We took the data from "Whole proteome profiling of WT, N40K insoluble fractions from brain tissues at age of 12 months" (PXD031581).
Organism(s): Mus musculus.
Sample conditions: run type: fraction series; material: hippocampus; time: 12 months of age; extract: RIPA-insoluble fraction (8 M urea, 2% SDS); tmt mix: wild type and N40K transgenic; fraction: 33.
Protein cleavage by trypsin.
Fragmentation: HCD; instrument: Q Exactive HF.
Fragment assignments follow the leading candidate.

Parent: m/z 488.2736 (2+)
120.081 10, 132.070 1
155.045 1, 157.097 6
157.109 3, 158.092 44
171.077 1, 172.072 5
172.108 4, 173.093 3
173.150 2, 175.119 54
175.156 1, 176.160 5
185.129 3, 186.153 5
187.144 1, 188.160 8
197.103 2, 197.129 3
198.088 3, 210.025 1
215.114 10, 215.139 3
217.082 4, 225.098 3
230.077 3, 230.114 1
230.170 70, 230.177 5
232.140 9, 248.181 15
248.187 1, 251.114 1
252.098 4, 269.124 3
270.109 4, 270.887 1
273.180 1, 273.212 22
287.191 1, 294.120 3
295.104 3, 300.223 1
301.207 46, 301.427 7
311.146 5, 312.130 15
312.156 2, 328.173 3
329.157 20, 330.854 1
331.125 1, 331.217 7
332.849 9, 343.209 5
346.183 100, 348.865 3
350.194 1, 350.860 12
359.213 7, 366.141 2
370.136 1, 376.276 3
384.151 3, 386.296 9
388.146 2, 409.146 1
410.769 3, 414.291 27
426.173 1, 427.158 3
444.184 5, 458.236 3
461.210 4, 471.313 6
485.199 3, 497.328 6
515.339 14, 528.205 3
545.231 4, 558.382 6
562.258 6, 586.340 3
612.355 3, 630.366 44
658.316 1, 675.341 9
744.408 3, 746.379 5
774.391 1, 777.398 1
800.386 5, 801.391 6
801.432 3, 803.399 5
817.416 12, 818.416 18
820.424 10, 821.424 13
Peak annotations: y1 +R at 175.119; y2 +G at 232.140; y3 +N at 346.183; y4 +D at 461.210; y5 +T at 562.258; y6 +L at 675.341; b1 +[TMT6plex]-A at 301.207; b2 +L at 414.291; b3 +T at 515.339; b4 +D at 630.366; b5 +N at 744.408; b6 +G at 801.432; y1-H2O at 157.109; y1-NH3 at 158.092; y2-NH3 at 215.114; y3-H2O at 328.173; y3-NH3 at 329.157; y4-NH3 at 444.184; y5-NH3 at 545.231; y6-NH3 at 658.316; b3-H2O at 497.328; b4-H2O at 612.355; a1 at 273.212; a2 at 386.296; internal NG at 172.072; internal LT-CO at 187.144; internal LT-H2O at 197.129; internal LT at 215.139; internal TD at 217.082; internal DN at 230.077; internal TDN at 331.125; internal TDNG at 388.146; whole tag at 230.170
ID: [TMT6plex]-ALTDNGR [0.99]
PTMs: a TMT 6/10/11-plex tag on the N-terminus | Elemental formula: C37[13C]4H71N12[15N]O14 | Precursor error: -2.2 ppm | Intensity explained: 64% | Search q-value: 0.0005 | Order not fixed by the main ion series: none